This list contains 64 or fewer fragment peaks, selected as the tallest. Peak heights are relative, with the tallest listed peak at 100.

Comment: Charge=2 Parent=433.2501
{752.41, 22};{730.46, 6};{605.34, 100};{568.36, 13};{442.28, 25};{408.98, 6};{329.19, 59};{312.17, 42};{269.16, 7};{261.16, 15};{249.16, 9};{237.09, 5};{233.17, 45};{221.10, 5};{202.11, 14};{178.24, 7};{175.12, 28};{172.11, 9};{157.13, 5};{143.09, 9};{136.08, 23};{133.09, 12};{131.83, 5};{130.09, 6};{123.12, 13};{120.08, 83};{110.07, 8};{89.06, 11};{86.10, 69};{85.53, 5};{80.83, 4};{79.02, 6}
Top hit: LFYIPGR
Match probability: 0.99
Also possible: none close
Elemental formula: C43H64N10O9
Cleavages seen: 5 of 6
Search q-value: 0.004
Protein's organism: Homo sapiens
Neutral mass: 864.486 Da
Peaks accounted for: {"86.10": "imm L/I", "120.08": "imm F", "136.08": "imm Y", "175.12": "y1", "233.17": "a2", "261.16": "b2", "312.17": "y3-NH3", "329.19": "y3", "442.28": "y4", "605.34": "y5", "752.41": "y6"}

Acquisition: The sample comes from Homo sapiens. Conditions of this sample: strain: HEK293T; material: cells; treatment: insulin; dose: 100 nM; time: 30 min; extract: anti-FLAG immunoprecipitation. Proteins were proteolysed with trypsin. Measurements were performed with Orbitrap Fusion Lumos as the instrument. The software merged each recognised isotope cluster into one peak at charge 1.